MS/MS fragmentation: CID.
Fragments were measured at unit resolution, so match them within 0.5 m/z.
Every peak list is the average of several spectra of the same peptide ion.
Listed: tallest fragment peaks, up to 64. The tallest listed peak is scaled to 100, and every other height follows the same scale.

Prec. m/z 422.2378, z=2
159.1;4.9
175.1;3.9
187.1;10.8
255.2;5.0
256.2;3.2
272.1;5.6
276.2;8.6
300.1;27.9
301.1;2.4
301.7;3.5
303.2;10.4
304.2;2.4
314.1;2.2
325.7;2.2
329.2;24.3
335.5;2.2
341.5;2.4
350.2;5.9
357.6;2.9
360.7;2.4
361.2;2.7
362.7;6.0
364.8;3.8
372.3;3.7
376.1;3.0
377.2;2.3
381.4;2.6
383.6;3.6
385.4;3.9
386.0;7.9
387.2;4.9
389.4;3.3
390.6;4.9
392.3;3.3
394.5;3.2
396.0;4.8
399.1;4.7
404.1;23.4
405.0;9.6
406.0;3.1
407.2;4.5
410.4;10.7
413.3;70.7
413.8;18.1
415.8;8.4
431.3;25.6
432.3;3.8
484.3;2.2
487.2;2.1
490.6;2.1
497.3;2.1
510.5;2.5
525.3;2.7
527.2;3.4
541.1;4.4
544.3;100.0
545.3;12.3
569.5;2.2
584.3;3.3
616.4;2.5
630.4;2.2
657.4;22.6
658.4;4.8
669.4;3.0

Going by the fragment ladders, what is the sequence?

A neutral mass of 842.461 Da follows from the precursor at m/z 422.2378 with charge 2+.

Start at 19.018 (water plus a proton) and follow the y series from the C-terminus:
y1 175.1: +156.1 = R
y2 303.2: +128.1 = K/Q
y3 431.3: +128.1 = K/Q
y4 544.3: +113.0 = L/I
y5 657.4: +113.1 = L/I
Gap between the last y ion and the whole peptide (MH+): 186.1 = a gap consistent with W, or A + D, or E + G, or S + V

For the b series, read from the N-terminus and start from a proton (1.007):
b? 187.1: +186.1 = a gap consistent with W, or A + D, or E + G, or S + V
b? 300.1: +113.0 = L/I
b? 669.4: +369.3 = a gap (residues unknown)
Last b ion to MH+ minus water: 156.1 = R

These steps get as far as {186.1}LL(K/Q)(K/Q)R, leaving the gaps open. L is written for L/I.

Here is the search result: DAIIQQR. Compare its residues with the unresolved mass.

DA weighs 186.064, for the gap of 186.1.
Total: 842.461 Da calculated, 842.461 Da from the precursor.

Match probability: 99%
Interpreted peaks: 159.1 (a2+), 175.1 (y1+), 187.1 (b2+), 300.1 (b3+), 303.2 (y2+), 329.2 (y5++), 431.3 (y3+), 432.3 (y3+ M+1), 544.3 (y4+), 545.3 (y4+ M+1), 657.4 (y5+), 658.4 (y5+ M+1), 669.4 (b6+)